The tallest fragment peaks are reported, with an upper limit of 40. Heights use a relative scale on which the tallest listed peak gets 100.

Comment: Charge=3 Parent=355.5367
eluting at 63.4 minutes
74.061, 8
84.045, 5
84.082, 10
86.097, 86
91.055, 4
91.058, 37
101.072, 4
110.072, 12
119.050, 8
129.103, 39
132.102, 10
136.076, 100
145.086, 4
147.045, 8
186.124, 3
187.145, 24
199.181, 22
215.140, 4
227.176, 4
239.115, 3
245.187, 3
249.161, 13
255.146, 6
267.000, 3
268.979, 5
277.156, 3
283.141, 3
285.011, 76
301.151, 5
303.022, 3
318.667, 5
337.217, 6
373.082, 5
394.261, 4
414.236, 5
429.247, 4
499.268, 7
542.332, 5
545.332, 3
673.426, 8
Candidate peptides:
1) TLITHPFHV (0.75)
2) KGIDYDKLI (0.10)
Different peptides fit this precursor.
Matched peaks (first sequence): imm(L/I) at 86.10, a2 at 187.15, imm(H) at 110.07, a1 at 74.06, y4 at 499.27, y2 at 255.15, y5 2+ at 318.67, b2 at 215.14

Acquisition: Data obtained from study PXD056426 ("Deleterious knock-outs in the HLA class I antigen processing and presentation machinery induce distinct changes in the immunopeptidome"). Species sampled: Homo sapiens. Recorded for this sample: strain: HAP1; material: cultured cells; extract: HLA class I immunopeptides (W6/32 immunoprecipitation). The analysis was done without digesting the sample with a protease. The instrument was Q Exactive HF, and the fragmentation method was HCD.